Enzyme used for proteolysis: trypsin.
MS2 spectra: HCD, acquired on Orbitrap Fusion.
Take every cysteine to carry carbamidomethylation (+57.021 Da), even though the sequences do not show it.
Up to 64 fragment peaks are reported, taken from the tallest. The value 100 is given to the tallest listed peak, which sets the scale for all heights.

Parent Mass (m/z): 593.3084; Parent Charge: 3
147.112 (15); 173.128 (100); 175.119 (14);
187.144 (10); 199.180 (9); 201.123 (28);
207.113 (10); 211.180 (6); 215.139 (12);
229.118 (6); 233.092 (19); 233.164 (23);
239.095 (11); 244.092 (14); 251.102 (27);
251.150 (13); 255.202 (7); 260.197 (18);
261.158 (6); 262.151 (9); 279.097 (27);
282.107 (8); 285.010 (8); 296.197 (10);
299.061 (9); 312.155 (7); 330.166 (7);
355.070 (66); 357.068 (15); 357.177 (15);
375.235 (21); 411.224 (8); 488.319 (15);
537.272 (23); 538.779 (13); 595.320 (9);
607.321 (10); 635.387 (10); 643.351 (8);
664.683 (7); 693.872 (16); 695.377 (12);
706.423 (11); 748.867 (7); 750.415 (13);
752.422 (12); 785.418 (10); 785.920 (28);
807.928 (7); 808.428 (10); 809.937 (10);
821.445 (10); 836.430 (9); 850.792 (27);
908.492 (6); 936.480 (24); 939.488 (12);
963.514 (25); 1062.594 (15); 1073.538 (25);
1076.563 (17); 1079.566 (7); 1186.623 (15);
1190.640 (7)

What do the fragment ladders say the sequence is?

Neutral mass 1776.903 Da (precursor m/z 593.3084, 3+).

For the y series, read from the C-terminus and start from water plus a proton (19.018):
y1 175.119: +156.101 = R
y2 262.151: +87.032 = S
y3 375.235: +113.084 = L/I
y4 488.319: +113.084 = L/I
y5 635.387: +147.068 = F
y6 706.423: +71.036 = A
y7 821.445: +115.022 = D
y8 936.480: +115.035 = D
y9 1073.538: +137.058 = H
y10 1186.623: +113.085 = L/I
Last y -> MH+ (whole peptide): 591.29 = a gap (residues unknown)

Partial sequence: <591.29>LHDDAFLLSR. L = Leu or Ile.

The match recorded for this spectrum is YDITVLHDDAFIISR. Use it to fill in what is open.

YDITV accounts for the 591.29 gap (calc. 591.290).
Total: 1776.905 Da calculated, 1776.903 Da from the precursor.

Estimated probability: 99%
Fragment annotation: 175.119 is y1, 251.102 is a2, 262.151 is y2, 279.097 is b2, 312.155 is internal DIT-H2O, 330.166 is internal DIT, 375.235 is y3, 488.319 is y4, 537.272 is y9²⁺, 635.387 is y5, 643.351 is y11²⁺, 693.872 is y12²⁺, 706.423 is y6, 750.415 is y13²⁺, 807.928 is y14²⁺, 808.428 is y14²⁺+i, 821.445 is y7, 936.480 is y8, 1073.538 is y9, 1186.623 is y10